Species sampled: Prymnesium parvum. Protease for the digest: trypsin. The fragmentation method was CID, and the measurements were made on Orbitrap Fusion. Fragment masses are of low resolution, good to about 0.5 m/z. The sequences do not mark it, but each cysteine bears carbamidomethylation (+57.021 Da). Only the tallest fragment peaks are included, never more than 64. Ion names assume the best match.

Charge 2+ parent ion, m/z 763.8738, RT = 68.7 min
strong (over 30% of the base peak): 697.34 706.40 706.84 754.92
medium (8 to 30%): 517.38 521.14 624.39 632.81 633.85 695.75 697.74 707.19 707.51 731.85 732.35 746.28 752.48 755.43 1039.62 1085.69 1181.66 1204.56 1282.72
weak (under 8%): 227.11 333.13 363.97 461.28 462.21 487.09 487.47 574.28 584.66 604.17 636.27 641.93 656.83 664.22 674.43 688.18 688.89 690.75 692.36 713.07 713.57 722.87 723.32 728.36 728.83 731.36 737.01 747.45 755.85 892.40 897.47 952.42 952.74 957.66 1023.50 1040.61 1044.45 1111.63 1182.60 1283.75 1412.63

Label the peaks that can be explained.
461.28 → b4
732.35 → b6
1039.62 → b9
1181.66 → b11
706.40 → b13 2+
697.34 → b13-H2O 2+
632.81 → y12-H2O 2+ or b12-H2O 2+
1282.72 → y12 or b12
754.92 → precursor-H2O 2+
1040.61 → b9 M+1
1182.60 → b11 M+1

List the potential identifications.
{"FPSEDRPPIAATEP": 0.99}

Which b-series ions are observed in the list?
b4, b6, b9, b11 and b13.